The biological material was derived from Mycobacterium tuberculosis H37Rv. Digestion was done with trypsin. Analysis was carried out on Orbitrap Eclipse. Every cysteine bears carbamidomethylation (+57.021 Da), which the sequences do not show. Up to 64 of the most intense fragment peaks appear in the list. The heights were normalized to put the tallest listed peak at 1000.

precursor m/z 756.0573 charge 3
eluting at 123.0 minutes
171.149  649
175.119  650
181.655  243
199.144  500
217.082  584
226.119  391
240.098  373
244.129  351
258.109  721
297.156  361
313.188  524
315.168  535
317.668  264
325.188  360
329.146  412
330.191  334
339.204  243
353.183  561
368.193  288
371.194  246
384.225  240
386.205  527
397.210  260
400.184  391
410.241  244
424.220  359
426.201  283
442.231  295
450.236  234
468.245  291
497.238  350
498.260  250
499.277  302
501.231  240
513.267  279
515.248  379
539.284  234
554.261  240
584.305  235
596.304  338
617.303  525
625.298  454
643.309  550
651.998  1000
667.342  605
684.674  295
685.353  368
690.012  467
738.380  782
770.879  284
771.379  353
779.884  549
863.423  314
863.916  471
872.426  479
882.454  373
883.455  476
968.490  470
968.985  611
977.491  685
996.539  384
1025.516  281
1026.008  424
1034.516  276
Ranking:
1. VVNPLGQPIDGRGDVDSDTRR - 0.90
Mods: none
Formula: C93H156N32O34
Calculated mass: 2265.1462 Da
Mass error: +1.7 ppm
Matched intensity: 39%
Bonds covered: 8 of 20
Annotation: y1 = 175.119, y5^2 = 317.668, y11^2 = 617.303, y14^2 = 779.884, y16^2 = 872.426, y18^2 = 977.491, y18^3 = 651.998, y19^2 = 1034.516, y19^3 = 690.012, b2 = 199.144, b3 = 313.188, b4 = 410.241, y14-18^2 = 770.879, y16-18^2 = 863.423, y16-17^2 = 863.916, y18-17^2 = 968.985, y19-18^2 = 1025.516, y19-17^2 = 1026.008, a2 = 171.149, internal-NPL = 325.188, internal-QPI = 339.204, y14-18^2 iso1 = 771.379